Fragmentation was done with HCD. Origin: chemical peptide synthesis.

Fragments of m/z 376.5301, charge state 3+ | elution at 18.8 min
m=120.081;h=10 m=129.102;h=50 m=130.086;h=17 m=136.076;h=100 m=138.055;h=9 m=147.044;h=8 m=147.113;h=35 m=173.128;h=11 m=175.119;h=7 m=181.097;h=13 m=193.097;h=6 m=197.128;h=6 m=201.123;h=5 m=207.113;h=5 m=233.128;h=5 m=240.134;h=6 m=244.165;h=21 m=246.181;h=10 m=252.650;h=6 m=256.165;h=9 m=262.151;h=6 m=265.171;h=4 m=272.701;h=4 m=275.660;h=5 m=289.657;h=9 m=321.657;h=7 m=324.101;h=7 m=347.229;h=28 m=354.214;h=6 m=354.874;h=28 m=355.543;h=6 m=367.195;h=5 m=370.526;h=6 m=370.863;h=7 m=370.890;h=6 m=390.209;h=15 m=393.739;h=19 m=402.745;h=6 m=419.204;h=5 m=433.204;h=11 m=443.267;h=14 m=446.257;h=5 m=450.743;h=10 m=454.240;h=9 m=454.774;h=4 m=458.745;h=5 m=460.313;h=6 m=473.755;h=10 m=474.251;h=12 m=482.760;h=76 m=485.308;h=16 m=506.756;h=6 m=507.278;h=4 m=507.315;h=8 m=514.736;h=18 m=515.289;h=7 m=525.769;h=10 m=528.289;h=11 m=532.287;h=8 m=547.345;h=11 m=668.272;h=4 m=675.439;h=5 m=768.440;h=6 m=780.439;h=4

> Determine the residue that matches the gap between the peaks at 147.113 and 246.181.
The residue mass of valine (V) is 99.068, which matches the gap of 99.068.

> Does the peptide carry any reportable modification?
Yes, the peptide bears carbamidomethylation on C2.

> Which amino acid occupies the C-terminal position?
K = lysine.

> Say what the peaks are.
129.10 y1-18 | 130.09 y1-17 | 136.08 immonium Y | 147.11 y1 | 173.13 internal SI-28 | 201.12 internal SI | 246.18 y2 | 265.17 y5-18(2+) | 324.10 b2 | 347.23 y3 | 370.53 precursor-18(3+) | 370.86 precursor-18(3+) isotope | 393.74 y7-18(2+) | 402.75 y7(2+) | 460.31 y4 | 473.76 y8-18(2+) | 474.25 y8-17(2+) | 482.76 y8(2+) | 547.35 y5 | 668.27 b5 | 675.44 y6

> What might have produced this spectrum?
YC[Carbamidomethyl]EKSITVK (99%)

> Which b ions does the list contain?
b2 and b5.